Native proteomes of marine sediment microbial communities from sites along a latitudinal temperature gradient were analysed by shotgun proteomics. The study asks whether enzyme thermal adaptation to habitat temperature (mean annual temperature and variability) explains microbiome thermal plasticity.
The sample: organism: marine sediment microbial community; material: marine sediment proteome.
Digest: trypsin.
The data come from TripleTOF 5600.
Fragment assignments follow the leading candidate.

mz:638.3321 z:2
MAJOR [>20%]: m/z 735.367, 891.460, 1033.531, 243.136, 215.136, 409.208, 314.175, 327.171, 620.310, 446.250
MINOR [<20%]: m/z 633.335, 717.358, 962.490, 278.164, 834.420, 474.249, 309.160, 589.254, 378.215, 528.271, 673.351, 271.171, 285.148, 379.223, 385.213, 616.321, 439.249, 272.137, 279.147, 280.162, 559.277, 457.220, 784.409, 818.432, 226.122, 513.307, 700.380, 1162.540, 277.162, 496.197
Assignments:
m/z 409.208: y3
m/z 735.367: y6
m/z 834.420: y7
m/z 891.460: y8
m/z 962.490: y9
m/z 1033.531: y10
m/z 243.136: b2
m/z 314.175: b3
m/z 385.213: b4
m/z 620.310: y5-H2O
m/z 717.358: y6-H2O
m/z 215.136: a2
Peptide matches: {"LEAAGVPTQFDK": "99%"}
Molecular formula: C57H90N14O19 | Theoretical neutral mass: 1274.6507 Da | Error: -0.8 ppm | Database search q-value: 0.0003 | Neutral mass: 1274.650 Da | Order not shown by the fragments: L1-E2, P7-Q9, F10-K12